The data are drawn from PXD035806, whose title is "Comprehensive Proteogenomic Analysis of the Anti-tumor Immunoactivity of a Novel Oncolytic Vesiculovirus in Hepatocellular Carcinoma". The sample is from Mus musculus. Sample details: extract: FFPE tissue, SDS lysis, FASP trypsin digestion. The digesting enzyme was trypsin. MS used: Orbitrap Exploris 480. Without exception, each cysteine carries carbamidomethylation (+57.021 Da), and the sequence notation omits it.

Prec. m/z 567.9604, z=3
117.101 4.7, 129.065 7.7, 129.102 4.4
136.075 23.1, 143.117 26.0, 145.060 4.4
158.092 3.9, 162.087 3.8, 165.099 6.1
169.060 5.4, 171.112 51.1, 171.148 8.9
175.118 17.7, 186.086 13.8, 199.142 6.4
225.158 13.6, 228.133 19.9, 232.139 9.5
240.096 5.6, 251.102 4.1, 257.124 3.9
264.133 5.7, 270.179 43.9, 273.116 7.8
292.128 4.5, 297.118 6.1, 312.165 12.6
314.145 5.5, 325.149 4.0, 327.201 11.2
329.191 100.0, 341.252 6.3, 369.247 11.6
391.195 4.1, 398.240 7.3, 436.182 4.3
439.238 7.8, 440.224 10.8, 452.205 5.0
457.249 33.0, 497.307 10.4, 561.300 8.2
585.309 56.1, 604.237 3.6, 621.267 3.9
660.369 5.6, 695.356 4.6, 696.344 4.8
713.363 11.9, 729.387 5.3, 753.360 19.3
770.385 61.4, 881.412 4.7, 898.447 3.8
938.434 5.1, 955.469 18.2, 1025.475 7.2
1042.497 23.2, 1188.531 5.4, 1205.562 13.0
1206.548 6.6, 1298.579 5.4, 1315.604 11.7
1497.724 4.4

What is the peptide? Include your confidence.
VAVVQYSGQGQQQPGR
Confidence in the match: 0.99

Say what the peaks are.
329.191 (y3) | 770.385 (y7) | 585.309 (y5) | 171.112 (b2) | 270.179 (b3) | 457.249 (y4) | 143.117 (a2) | 1042.497 (y10) | 136.075 (immonium Y) | 228.133 (int(VQ)) | 753.360 (y7-NH3) | 955.469 (y9) | 175.118 (y1) | 186.086 (int(GQ)) | 1205.562 (y11) | 312.165 (y3-NH3) | 713.363 (y6) | 1315.604 (y12-H2O) | 369.247 (b4) | 327.201 (int(VVQ)) | 440.224 (y4-NH3) | 497.307 (b5) | 232.139 (y2) | 171.148 (int(VV-CO)) | 439.238 (y4-H2O) | 273.116 (int(SGQ)) | 398.240 (int(AVVQ)) | 1025.475 (y10-NH3) | 199.142 (int(VV)) | 341.252 (a4) | 165.099 (y3 2+) | 264.133 (int(QY-CO)) | 660.369 (b6) | 314.145 (int(QGQ)) | 1188.531 (y11-NH3) | 729.387 (b7-H2O) | 938.434 (y9-NH3) | 696.344 (y6-NH3) | 881.412 (y8-NH3) | 292.128 (int(QY)) | 145.060 (int(SG)) | 436.182 (int(QYSG)) | 251.102 (int(YS)) | 391.195 (int(VQY)) | 257.124 (int(QQ)) | 158.092 (y1-NH3) | 898.447 (y8)